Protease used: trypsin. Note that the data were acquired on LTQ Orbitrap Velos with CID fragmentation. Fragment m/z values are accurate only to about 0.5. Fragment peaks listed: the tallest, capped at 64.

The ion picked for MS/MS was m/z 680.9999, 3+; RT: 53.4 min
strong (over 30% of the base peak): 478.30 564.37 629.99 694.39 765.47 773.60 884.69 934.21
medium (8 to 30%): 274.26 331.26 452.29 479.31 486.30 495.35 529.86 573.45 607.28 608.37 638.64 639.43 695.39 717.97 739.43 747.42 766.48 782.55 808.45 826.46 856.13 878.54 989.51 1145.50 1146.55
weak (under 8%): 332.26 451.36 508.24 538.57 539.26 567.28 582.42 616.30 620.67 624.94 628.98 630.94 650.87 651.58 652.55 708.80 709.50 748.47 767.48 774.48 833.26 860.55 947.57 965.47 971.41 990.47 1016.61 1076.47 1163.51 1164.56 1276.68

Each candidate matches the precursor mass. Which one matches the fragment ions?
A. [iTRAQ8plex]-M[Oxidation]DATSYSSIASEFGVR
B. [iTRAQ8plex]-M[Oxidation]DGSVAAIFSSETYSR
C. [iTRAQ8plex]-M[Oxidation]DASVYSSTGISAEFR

Best fit: A

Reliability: 99%
Labelled peaks:
  274.26 y2
  331.26 y3
  478.30 y4
  607.28 y5
  694.39 y6
  765.47 y7
  878.54 y8
  965.47 y9
  452.29 b1
  567.28 b2
  739.43 b4
  826.46 b5
  989.51 b6
  495.35 b6^2
  1076.47 b7
  1163.51 b8
  582.42 b8^2
  1276.68 b9
  717.97 b11^2
  782.55 b12^2
  856.13 b13^2
  884.69 b14^2
  934.21 b15^2
  747.42 y7-H2O
  860.55 y8-H2O
  947.57 y9-H2O
  808.45 b5-H2O
  971.41 b6-H2O
  1145.50 b8-H2O
  573.45 b8-H2O^2
  629.99 b9-H2O^2
  773.60 b12-H2O^2
  479.31 y4 M+1
  695.39 y6 M+1
  766.48 y7 M+1
  990.47 b6 M+1
  1146.55 b8-H2O M+1
  1164.56 b8 M+1